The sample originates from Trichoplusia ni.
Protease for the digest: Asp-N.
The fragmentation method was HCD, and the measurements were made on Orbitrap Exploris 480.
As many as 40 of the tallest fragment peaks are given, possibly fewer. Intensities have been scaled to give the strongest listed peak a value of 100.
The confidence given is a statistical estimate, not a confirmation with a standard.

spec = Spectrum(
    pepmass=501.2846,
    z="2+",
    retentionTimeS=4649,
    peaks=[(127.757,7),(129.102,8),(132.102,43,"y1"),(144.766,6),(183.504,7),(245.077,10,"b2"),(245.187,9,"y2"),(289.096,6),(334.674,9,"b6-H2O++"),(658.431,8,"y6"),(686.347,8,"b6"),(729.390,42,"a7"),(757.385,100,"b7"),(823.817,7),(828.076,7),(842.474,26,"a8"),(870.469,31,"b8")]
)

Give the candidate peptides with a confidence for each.
DEVRVSALI (high)

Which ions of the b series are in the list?
b2, b6, b7 and b8.

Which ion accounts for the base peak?
The annotation at m/z 757.385 is b7, which stands for the first 7 residues (DEVRVSA), charge 1+.